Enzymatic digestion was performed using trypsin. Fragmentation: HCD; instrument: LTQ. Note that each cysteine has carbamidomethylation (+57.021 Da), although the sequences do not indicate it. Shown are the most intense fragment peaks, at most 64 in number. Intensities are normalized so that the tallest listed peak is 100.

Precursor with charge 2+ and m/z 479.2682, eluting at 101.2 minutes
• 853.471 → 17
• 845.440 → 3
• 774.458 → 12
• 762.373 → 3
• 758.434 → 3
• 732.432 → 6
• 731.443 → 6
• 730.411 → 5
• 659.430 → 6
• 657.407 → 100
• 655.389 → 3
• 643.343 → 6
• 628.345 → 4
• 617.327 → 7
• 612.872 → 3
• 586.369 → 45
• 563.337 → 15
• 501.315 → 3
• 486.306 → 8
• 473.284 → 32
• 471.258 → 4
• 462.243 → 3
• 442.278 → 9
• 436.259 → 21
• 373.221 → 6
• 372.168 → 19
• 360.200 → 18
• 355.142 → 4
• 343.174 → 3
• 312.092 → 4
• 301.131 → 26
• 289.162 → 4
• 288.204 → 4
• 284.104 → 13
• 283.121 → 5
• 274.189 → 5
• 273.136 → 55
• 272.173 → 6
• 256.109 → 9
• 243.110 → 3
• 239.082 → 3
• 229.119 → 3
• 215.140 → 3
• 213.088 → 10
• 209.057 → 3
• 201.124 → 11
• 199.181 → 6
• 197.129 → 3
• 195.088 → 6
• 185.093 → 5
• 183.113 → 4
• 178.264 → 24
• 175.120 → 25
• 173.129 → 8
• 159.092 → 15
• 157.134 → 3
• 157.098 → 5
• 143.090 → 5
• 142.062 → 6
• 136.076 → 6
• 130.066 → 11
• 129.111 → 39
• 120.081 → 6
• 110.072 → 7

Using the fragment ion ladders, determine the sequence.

The precursor at m/z 479.2682 with charge 2+ has a neutral mass of 956.522 Da.

Reading the y ions from the C-terminus, with water plus a proton (19.018) as the start:
y1 175.120: +156.102 = R
y2 289.162: +114.042 = N
y3 360.200: +71.038 = A
y4 473.284: +113.084 = L/I
y5 586.369: +113.085 = L/I
y6 657.407: +71.038 = A
From the final y ion to the whole peptide (MH+): 300.12 = a gap that could be H + Y, or N + W

From a start of one proton (1.007), the b ions read from the N-terminal end:
b2 301.131: +300.124 = a gap that could be H + Y, or N + W
b3 372.168: +71.037 = A

What the steps support is <gap 300.124>ALLANR; they leave the rest open. L stands for leucine or isoleucine, which have the same mass.

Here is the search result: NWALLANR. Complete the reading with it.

Gap 300.124 -> NW (300.122)
Peptide mass: 956.519 Da (calculated).

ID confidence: 99%
Assignments: 159.092 imm(W) | 175.120 y1 | 273.136 a2 | 283.121 b2-H2O | 284.104 b2-NH3 | 289.162 y2 | 301.131 b2 | 343.174 y3-NH3 | 355.142 b3-NH3 | 360.200 y3 | 372.168 b3 | 473.284 y4 | 586.369 y5 | 657.407 y6